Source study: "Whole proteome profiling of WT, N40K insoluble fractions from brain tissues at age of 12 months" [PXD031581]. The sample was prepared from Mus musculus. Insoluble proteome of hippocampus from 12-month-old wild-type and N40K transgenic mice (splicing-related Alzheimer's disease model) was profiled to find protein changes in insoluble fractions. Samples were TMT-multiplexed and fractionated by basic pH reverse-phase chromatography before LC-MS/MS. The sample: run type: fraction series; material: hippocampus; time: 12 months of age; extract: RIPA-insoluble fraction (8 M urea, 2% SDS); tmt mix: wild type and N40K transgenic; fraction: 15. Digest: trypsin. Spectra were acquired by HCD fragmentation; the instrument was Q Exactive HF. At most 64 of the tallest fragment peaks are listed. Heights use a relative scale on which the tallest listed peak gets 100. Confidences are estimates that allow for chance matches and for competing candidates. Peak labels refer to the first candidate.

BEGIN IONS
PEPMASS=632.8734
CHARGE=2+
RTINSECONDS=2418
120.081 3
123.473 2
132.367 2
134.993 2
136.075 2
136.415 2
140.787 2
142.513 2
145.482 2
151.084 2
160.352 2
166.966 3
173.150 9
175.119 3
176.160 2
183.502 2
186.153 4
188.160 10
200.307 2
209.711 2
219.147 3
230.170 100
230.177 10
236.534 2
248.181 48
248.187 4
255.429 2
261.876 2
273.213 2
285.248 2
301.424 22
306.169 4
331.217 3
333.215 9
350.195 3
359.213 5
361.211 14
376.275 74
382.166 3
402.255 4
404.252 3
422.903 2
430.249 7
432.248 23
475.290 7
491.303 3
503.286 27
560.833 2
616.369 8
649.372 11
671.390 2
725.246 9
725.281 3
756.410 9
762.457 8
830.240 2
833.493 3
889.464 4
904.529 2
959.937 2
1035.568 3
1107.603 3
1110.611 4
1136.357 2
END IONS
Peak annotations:
230.17,cleaved tag
333.22,a1
361.21,b1
376.28,y1
404.25,a2
432.25,b2
475.29,a3
491.30,y2
503.29,b3
616.37,b4
649.37,y4
762.46,y5
833.49,y6
889.46,b7
904.53,y7
Proposed peptide: [TMT6plex]-MAAIGTDK[TMT6plex]
Est. probability: 50%
Competing matches: [TMT6plex]-MAALGTDK[TMT6plex] (confidence 50%)
I/L variants: identical fragment masses.
Observed mass: 1263.732 Da